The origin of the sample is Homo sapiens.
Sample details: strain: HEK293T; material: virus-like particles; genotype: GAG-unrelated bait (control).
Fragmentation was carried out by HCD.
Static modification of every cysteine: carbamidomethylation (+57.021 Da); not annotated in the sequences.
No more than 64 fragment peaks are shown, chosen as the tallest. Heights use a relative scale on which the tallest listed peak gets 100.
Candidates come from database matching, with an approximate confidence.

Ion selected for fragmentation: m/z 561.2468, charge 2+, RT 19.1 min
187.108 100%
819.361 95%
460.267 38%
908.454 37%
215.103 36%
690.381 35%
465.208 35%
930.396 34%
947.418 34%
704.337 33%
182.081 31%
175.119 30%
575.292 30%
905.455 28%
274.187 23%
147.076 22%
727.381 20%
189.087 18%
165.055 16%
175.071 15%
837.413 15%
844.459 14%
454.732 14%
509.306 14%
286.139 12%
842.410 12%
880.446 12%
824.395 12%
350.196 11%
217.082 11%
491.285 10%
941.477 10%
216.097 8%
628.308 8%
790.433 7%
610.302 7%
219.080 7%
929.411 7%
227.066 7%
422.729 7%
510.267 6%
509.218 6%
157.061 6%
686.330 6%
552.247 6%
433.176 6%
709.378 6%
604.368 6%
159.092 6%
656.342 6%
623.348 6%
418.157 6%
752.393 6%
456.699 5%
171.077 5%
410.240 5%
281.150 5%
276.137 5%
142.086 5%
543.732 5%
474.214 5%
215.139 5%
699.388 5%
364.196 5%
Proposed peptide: SSQDEDWVR (secure, 99%)
Modified residues: none; Formula: C46H68N14O19; Protein match: Toll-like receptor 4 (TLR4, O00206); Location: 681-689; Species: Homo sapiens; Precursor neutral mass: 1120.479 Da
Identified fragments:
147.076 a2
157.061 b2-H2O
159.092 immonium W
175.071 b2
175.119 y1
216.097 int SQ
274.187 y2
418.157 b4
460.267 y3
465.208 y7-H2O++
474.214 y7++
509.218 y8-NH3++
552.247 parent-H2O++
575.292 y4
686.330 y5-H2O
704.337 y5
819.361 y6
929.411 y7-H2O
930.396 y7-NH3
947.418 y7